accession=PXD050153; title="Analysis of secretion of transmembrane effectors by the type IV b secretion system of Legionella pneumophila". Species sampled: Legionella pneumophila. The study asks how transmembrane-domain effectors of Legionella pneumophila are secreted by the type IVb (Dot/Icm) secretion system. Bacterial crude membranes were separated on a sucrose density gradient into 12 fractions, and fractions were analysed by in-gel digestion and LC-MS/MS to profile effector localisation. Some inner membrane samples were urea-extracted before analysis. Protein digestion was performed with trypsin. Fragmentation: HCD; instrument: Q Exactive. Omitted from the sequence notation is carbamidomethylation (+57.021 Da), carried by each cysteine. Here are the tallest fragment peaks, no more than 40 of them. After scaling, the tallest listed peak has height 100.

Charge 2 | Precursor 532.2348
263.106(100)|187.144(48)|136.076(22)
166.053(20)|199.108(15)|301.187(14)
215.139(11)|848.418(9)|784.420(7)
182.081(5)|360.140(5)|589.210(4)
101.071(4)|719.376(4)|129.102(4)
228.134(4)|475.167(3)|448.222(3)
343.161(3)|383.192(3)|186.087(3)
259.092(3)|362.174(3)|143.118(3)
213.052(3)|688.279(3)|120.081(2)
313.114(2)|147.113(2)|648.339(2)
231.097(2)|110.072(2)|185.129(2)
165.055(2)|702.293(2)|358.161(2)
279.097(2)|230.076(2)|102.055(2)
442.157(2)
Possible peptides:
1. INDTEEVPM(ox) - confident
Modified residues: oxidation on M9
Mass error: +1.0 ppm
Share of listed intensity explained: 47%
Cleavages seen: 5 of 8
Termini: one end was not made by the enzyme
Peak annotations: E immonium 102.055 | y1+ 166.053 | y2-CH4SO+ 199.108 | b2+ 228.134 | y2+ 263.106 | b3+ 343.161 | int(EEV) 358.161 | int(TEE) 360.140 | y3+ 362.174 | int(DTEE) 475.167 | b6+ 702.293